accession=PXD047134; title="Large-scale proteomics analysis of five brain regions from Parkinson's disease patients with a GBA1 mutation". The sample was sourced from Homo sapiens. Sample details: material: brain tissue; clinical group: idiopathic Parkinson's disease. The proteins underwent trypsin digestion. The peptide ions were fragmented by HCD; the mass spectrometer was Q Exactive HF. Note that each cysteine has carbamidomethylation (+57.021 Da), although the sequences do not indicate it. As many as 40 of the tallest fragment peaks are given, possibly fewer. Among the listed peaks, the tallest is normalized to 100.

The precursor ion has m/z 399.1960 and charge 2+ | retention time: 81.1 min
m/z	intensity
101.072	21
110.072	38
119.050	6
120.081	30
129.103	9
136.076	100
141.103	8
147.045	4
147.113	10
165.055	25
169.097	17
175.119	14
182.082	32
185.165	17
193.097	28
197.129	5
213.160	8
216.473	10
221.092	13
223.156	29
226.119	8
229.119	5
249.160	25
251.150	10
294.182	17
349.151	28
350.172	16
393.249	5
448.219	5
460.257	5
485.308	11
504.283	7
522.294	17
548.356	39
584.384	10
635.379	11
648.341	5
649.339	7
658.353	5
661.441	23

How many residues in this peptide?
It has 7 residues.

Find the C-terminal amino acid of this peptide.
Tyrosine, Y.

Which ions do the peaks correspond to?
101.072 is immonium Q, 136.076 is immonium Y, 182.082 is y1, 193.097 is a2, 221.092 is b2, 349.151 is b3, 350.172 is y3, 448.219 is b4

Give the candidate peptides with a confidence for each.
- GYQVPAY | highly likely

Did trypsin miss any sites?
Zero.

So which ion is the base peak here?
You are looking at immonium Y at m/z 136.076, which corresponds to the immonium ion of tyrosine.

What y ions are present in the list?
y1 and y3.